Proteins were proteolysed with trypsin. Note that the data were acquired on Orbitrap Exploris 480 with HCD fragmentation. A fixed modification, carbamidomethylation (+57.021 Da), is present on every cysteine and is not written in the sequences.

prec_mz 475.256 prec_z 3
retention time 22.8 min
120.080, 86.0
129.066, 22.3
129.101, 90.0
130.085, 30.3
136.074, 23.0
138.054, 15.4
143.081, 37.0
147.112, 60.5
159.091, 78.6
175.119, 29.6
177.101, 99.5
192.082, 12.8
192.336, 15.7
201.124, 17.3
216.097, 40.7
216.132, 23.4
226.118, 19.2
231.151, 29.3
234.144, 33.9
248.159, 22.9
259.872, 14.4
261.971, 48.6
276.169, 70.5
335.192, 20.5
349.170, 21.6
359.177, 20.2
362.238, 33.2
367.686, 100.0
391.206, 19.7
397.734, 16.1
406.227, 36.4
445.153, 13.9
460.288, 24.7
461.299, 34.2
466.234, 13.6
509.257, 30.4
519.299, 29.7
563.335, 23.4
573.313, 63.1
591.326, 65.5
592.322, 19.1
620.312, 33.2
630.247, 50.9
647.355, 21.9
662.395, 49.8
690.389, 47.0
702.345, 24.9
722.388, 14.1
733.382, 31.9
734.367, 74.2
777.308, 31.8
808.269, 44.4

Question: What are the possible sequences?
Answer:
- RYAISVPQSTSSK	0.99

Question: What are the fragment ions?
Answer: 147.112: y1; 234.144: y2; 509.257: y5; 734.367: y7; 367.686: y7 2+; 391.206: b3; 591.326: b5; 690.389: b6; 129.101: y1-H2O; 130.085: y1-NH3; 216.132: y2-H2O; 359.177: y7-NH3 2+; 573.313: b5-H2O; 662.395: a6; 136.074: imm Y

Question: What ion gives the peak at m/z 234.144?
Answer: Peak at m/z 234.144, assigned y2: the last 2 residues (SK), charge 1+.

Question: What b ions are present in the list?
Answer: b3, b5 and b6.

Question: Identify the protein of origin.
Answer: CID domain-containing protein (rif-1.1, Q9XVR0), residues 172 to 184.

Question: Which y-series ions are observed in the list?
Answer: y1, y2, y5 and y7.